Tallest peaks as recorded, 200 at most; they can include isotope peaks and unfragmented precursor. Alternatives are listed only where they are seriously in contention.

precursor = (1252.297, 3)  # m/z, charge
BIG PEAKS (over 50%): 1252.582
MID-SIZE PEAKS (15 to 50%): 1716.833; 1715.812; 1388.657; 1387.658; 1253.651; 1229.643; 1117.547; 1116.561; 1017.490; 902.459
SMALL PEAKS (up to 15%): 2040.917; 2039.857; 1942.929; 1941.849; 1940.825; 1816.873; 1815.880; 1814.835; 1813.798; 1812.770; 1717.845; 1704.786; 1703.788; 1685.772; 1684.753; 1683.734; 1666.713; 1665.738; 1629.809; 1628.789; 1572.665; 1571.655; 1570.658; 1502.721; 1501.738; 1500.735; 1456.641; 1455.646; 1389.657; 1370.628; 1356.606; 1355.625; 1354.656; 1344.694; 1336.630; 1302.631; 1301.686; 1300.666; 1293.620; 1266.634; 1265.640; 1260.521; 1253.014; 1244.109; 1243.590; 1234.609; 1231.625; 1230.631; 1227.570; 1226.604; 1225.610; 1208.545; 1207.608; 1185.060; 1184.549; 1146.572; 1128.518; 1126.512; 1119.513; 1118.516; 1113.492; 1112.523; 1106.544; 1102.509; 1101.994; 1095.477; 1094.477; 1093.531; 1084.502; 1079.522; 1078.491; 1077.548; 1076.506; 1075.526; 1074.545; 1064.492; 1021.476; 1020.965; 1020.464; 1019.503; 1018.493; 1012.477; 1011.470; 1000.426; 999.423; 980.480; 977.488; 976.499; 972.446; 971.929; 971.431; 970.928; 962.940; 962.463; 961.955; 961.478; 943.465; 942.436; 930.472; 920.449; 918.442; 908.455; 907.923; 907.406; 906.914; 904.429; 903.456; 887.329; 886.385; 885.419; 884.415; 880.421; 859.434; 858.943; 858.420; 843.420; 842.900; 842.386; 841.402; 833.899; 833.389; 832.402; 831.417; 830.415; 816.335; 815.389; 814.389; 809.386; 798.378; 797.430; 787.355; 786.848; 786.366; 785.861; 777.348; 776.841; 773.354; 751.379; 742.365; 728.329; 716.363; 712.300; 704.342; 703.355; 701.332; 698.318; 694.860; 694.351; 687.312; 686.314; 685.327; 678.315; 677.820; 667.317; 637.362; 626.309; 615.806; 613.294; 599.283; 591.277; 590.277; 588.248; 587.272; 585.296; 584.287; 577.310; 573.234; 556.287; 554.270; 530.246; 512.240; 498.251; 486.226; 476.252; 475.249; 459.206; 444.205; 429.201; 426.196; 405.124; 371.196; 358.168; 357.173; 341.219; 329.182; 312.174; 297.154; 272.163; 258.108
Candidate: EVAETSMHNLLETDIEQVSQLSALVDAQLDYHR
Probability correct: 0.99
PTMs: none
Molecular formula: C160H256N44O58S
Theoretical neutral mass: 3753.8156 Da
Intensity explained: 31%
Bond coverage: 21 of 32
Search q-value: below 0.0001
Protein's organism: Homo sapiens
Measured neutral mass: 3753.869 Da
Stretches of unproven order: E1-E4, S6-N9, T13-D14, Q17-V18, S19-L21, H32-R33
Annotated peaks: 272.163 a3, 312.174 y2, 329.182 internal SQL, 341.219 internal NLL, 371.196 internal IEQ, 429.201 b4, 475.249 y3, 476.252 y3 13C, 486.226 internal DIEQ, 512.240 b5-H2O, 530.246 b5, 590.277 y4, 591.277 y4 13C, 599.283 b6-H2O, 613.294 b11(2+), 677.820 b12(2+), 678.315 b12(2+) 13C, 686.314 y5-NH3, 687.312 y5-NH3 13C, 694.351 y12(2+), 703.355 y5, 777.348 b14-NH3(2+), 785.861 b14(2+), 786.366 b14(2+) 13C, 814.389 y6-NH3, 831.417 y6, 833.389 b15-H2O(2+), 842.386 b15(2+), 885.419 y7-NH3, 902.459 y7, 903.456 y7 13C, 906.914 b16(2+), 961.955 b17-H2O(2+), 962.463 b17-NH3(2+), 971.431 a9, 999.423 b9, 1000.426 b9 13C, 1011.470 b18-H2O(2+), 1017.490 y8, 1018.493 y8 13C, 1019.503 y8 13C2, 1020.464 b18(2+), 1020.965 b18(2+) 13C, 1094.477 b10-H2O, 1095.477 b10-H2O 13C, 1112.523 b10, 1116.561 y9, 1184.549 b21(2+), 1185.060 b21(2+) 13C, 1207.608 b11-H2O, 1208.545 b11-NH3, 1225.610 b11, 1226.604 b11 13C, 1229.643 y10, 1265.640 y22(2+), 1300.666 y11, 1336.630 b12-H2O, 1354.656 b12

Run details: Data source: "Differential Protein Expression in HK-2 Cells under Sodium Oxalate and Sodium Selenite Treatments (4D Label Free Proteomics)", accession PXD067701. Sample species: Homo sapiens. The sample: strain: HK-2; material: cells. The peptides come from proteins digested with trypsin. Data were collected with HCD fragmentation on Q Exactive.